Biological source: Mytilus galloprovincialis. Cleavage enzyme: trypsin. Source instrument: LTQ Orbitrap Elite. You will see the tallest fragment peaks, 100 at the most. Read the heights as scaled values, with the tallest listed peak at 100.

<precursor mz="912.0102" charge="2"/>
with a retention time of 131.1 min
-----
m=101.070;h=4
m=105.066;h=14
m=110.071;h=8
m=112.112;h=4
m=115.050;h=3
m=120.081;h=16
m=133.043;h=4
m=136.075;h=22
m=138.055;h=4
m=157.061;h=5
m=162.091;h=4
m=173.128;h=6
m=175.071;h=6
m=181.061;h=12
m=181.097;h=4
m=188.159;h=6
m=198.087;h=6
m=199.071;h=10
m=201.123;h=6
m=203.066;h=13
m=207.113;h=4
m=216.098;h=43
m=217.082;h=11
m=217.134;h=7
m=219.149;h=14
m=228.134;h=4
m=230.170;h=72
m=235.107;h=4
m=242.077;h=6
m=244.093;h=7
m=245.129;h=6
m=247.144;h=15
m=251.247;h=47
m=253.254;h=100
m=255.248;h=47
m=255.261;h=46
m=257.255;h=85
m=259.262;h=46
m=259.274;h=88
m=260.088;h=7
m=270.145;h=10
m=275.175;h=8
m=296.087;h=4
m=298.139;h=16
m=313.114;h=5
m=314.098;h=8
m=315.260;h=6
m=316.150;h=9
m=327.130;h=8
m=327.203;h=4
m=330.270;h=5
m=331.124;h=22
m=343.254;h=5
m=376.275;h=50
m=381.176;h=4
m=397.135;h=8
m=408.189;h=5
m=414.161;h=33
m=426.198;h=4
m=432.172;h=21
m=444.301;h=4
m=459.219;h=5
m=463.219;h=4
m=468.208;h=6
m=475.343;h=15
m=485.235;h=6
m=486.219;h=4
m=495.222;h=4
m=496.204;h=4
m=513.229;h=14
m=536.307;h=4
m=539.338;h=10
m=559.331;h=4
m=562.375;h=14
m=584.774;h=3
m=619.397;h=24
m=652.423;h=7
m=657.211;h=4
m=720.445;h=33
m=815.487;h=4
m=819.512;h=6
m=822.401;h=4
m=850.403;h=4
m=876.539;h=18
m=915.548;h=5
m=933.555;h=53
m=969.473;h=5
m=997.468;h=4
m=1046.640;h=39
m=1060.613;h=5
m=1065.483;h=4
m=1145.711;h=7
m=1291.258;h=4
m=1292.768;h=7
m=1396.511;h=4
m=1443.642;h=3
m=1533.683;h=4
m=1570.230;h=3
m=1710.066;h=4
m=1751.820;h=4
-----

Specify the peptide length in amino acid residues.
Residue count: 16.

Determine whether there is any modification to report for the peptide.
Yep: a TMT 6/10/11-plex tag on K16.

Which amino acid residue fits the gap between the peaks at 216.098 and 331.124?
The gap equals 115.026 and corresponds to aspartate (D), which has a residue mass of 115.027.

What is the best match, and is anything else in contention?
SQDTVFVIGGVTGSVK(tmt)
P(correct): 99%

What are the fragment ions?
101.070 is Q immonium, 120.081 is F immonium, 198.087 is b2-H2O, 199.071 is b2-NH3, 216.098 is b2, 228.134 is internal IGG, 230.170 is intact tag, 298.139 is internal DTV-H2O, 313.114 is b3-H2O, 314.098 is b3-NH3, 316.150 is internal DTV, 327.203 is internal VIGG, 331.124 is b3, 376.275 is y1, 414.161 is b4-H2O, 432.172 is b4, 463.219 is internal DTVF, 475.343 is y2, 513.229 is b5-H2O, 562.375 is y3, 619.397 is y4, 720.445 is y5, 819.512 is y6, 876.539 is y7, 915.548 is y8-H2O, 933.555 is y8, 1046.640 is y9, 1145.711 is y10, 1292.768 is y11

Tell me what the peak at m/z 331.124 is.
That's b3 at m/z 331.124, in other words the first 3 residues (SQD), charge 1+.